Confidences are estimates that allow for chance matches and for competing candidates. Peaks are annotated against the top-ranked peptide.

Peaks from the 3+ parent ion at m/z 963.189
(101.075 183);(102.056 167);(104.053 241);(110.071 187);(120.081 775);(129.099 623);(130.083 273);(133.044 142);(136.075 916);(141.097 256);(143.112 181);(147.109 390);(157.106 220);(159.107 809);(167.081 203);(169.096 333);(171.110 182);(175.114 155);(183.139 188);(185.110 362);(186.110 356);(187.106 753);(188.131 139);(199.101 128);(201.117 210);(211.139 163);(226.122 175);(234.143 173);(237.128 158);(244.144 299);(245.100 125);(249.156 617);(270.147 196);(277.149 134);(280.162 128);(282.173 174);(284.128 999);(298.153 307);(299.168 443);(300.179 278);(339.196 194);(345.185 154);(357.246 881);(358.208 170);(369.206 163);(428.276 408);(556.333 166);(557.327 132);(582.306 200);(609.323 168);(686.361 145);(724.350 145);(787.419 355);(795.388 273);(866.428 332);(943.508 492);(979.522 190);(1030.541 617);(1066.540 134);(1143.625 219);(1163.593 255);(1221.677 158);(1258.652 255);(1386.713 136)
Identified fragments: [(357.246, "y(3)"), (120.081, "imm F"), (187.106, "b(2)"), (1030.541, "y(10)"), (943.508, "y(9)"), (787.419, "y(7)"), (169.096, "b(2)-H2O"), (1258.652, "y(12)"), (1143.625, "y(11)"), (102.056, "imm E"), (1386.713, "y(14)"), (557.327, "y(5)")]
Assignment: SVLGQLGITK(+57.02)VFSNGADLSGVTEEAPLK, 0.30

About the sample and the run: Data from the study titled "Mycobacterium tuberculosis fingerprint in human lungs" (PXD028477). Species listed for the study: Homo sapiens and Mycobacterium tuberculosis H37Rv. Sample details: material: exhaled breath condensate; extract: total protein, trypsin digest. Enzyme used for proteolysis: trypsin. The measurements were made on Q Exactive HF-X.